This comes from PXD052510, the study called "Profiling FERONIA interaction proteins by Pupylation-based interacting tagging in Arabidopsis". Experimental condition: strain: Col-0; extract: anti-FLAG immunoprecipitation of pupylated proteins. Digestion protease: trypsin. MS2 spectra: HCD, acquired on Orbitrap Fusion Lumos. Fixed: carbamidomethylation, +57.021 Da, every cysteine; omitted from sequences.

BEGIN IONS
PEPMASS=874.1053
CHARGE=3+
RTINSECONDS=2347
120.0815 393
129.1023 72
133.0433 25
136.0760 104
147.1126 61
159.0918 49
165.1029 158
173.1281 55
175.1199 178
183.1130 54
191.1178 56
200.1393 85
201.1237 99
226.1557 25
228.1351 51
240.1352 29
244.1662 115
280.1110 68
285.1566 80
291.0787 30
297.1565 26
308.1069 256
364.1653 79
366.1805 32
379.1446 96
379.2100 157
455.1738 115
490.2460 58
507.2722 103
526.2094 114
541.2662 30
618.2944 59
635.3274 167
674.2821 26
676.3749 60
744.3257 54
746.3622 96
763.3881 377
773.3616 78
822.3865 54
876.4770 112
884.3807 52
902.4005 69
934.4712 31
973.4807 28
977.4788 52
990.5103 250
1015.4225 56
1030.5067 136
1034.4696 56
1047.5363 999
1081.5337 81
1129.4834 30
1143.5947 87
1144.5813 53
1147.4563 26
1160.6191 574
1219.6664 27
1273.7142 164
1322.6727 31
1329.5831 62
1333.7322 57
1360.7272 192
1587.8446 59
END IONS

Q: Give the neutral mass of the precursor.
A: The calculation (m/z − 1.00728) × 3 returns 2619.294 Da.

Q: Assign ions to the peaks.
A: 175.12 (y1) | 379.21 (y3) | 507.27 (y4) | 635.33 (y5) | 763.39 (y6) | 876.48 (y7) | 990.51 (y8) | 1047.54 (y9) | 1160.62 (y10) | 1273.71 (y11) | 1360.73 (y12) | 1587.84 (y15) | 308.11 (b2) | 455.17 (b3) | 526.21 (b4) | 744.33 (b6) | 902.40 (b8) | 1147.46 (b11) | 490.25 (y4-NH3) | 618.29 (y5-NH3) | 746.36 (y6-NH3) | 973.48 (y8-NH3) | 1030.51 (y9-NH3) | 1143.59 (y10-NH3) | 884.38 (b8-H2O) | 1015.42 (b9-H2O) | 1329.58 (b13-H2O) | 280.11 (a2) | 173.13 (internal LS-CO) | 183.11 (internal LS-H2O) | 200.14 (internal NI-CO) | 201.12 (internal LS) | 228.14 (internal NI) | 285.16 (internal IGN) | 366.18 (internal FAF) | 379.14 (internal CFA) | 120.08 (immonium F) | 133.04 (immonium C(cam))

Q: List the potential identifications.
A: FCFAFAGTMGGLSIIGNIQQQGFR
Confidence in the match: very strong, 99%
Close rivals: nothing close

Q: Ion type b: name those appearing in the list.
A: b2, b3, b4, b6, b8 and b11.

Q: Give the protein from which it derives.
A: Aspartyl protease family protein 2 (APF2, Q9LNJ3), residues 444 to 467 (shared; other genes: 5).

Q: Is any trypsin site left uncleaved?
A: No site was missed.